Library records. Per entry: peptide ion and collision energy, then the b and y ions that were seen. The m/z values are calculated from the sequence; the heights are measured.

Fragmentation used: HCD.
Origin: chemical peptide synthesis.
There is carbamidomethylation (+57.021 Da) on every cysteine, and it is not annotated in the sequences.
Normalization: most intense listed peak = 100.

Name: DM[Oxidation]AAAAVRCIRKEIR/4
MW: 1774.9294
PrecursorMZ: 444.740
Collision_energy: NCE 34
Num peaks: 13
175.119 7 y1
263.070 8 b2
288.203 11 y2
334.107 1 b3
410.580 1 y9+++
417.246 2 y3
434.259 4 y10+++
457.938 16 y11+++
481.617 47 y12+++
487.782 2 y7++
505.296 100 y13+++
545.341 2 y4
554.308 1 y14+++

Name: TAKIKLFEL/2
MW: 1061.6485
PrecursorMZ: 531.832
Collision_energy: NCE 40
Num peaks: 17
132.102 100 y1
173.092 55 b2
301.187 27 b3
401.763 14 b7++
408.213 11 y3
414.271 69 b4
445.789 9 y7++
466.284 7 b8++
481.308 12 y8++
521.297 4 y4
542.366 11 b5
649.392 54 y5
655.450 19 b6
762.476 35 y6
802.519 11 b7
890.571 30 y7
931.561 8 b8

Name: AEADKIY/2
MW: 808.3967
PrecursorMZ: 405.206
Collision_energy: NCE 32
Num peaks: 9
182.081 55 y1
201.087 100 b2
295.165 12 y2
387.151 8 b4
423.260 26 y3
538.287 15 y4
609.324 28 y5
628.330 5 b6
738.367 6 y6

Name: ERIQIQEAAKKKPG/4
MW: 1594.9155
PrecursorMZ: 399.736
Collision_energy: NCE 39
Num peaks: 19
173.092 100 y2
279.192 4 y5++
286.151 40 b2
301.187 16 y3
314.711 7 y6++
350.229 8 y7++
384.722 2 b6++
399.235 16 b3
414.751 4 y8++
429.282 9 y4
478.780 2 y9++
484.762 1 b8++
527.294 25 b4
557.377 5 y5
628.414 3 y6
640.378 2 b5
699.451 3 y7
768.436 1 b6
828.494 1 y8

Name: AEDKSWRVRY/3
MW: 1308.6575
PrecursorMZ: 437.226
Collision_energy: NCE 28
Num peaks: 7
201.087 10 b2
316.114 2 b3
390.219 1 y5++
433.735 11 y6++
497.783 30 y7++
555.296 100 y8++
619.817 47 y9++

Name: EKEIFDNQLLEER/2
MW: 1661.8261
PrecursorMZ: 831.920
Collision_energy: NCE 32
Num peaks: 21
175.119 15 y1
258.145 19 b2
304.162 23 y2
387.187 48 b3
433.204 18 y3
500.271 11 b4
546.288 20 y4
647.340 3 b5
659.372 17 y5
762.367 3 b6
767.399 10 y12++
787.431 10 y6
876.410 1 b7
901.474 46 y7
1004.468 1 b8
1016.501 51 y8
1117.552 1 b9
1163.569 100 y9
1230.636 1 b10
1276.653 45 y10
1405.696 40 y11

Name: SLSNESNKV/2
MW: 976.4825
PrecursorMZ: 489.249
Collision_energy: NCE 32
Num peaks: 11
118.086 5 y1
201.123 40 b2
246.181 12 y2
288.155 4 b3
360.224 7 y3
445.733 3 y8++
447.256 16 y4
531.241 3 b5
576.299 9 y5
690.342 13 y6
777.374 100 y7

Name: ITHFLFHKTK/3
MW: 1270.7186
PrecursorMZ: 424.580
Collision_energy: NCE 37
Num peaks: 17
147.113 46 y1
215.139 15 b2
248.160 100 y2
330.695 7 y5++
352.198 26 b3
376.255 56 y3
380.213 61 b6++
387.237 6 y6++
460.771 8 y7++
499.266 31 b4
513.314 47 y4
529.301 15 y8++
563.314 4 b9++
612.350 4 b5
660.383 39 y5
773.467 27 y6
920.535 30 y7

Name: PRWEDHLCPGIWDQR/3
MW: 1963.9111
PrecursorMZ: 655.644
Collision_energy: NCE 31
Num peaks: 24
175.119 10 y1
254.161 4 b2
303.178 75 y2
342.659 1 b5++
411.188 75 b6++
418.204 4 y3
436.225 22 y7++
467.730 35 b7++
516.240 7 y8++
547.745 38 b8++
569.283 15 b4
604.284 21 y4
624.783 12 b10++
641.311 3 y10++
681.325 4 b11++
684.310 35 b5
717.368 4 y5
774.389 15 y6
821.369 36 b6
831.878 14 b13++
871.442 100 y7
934.453 15 b7
1031.473 28 y8
1094.484 6 b8